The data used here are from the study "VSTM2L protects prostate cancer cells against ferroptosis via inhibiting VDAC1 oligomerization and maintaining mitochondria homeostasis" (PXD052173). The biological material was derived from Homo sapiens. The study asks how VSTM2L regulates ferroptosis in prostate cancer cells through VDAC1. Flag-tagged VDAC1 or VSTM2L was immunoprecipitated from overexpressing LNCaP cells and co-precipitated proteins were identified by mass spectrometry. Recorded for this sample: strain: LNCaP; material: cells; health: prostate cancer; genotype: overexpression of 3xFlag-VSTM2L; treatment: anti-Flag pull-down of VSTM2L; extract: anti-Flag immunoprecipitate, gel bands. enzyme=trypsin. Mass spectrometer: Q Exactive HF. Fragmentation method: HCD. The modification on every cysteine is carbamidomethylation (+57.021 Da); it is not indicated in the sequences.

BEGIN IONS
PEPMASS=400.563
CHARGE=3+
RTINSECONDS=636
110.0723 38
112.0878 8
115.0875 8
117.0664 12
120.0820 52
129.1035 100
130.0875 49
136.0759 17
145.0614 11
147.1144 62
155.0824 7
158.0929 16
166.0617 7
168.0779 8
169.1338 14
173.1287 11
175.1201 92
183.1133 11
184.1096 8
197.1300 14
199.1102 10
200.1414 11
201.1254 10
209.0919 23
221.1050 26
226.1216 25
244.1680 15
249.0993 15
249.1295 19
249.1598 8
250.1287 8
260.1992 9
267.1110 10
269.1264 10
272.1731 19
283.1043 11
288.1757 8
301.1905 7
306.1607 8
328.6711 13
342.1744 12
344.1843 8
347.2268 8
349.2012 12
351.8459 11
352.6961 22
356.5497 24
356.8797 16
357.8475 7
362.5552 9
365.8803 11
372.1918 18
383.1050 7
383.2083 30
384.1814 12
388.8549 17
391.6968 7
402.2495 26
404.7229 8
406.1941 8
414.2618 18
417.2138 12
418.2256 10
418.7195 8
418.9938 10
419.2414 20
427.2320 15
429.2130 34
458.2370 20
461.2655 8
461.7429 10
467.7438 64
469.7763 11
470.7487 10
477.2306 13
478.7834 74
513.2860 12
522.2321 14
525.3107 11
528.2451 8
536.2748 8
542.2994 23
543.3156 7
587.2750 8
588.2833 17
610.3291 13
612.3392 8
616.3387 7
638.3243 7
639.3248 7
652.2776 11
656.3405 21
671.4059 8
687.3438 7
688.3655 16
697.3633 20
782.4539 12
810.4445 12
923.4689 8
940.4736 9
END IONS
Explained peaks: Imm-R-NH3 at 112.0878; y1-H2O at 129.1035; y1-NH3 at 130.0875; y1 at 147.1144; b2-H2O at 226.1216; y2 at 260.1992; y3 at 347.2268; y7(2+) at 414.2618; b7-H2O(2+) at 418.2256; b7-NH3(2+) at 418.7195; b7(2+) at 427.2320; b8-H2O(2+) at 461.7429; y8-H2O(2+) at 469.7763; b8(2+) at 470.7487; y8(2+) at 478.7834; y6 at 671.4059; b8-NH3 at 923.4689; b8 at 940.4736
Suggested sequence: DKERPVQSLK [firm]
PTMs: none
Chemical formula: C51H90N16O17
Matched intensity: 26%
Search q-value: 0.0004
Protein: Periphilin-1 (PPHLN1, Q8NEY8)
Organism: Homo sapiens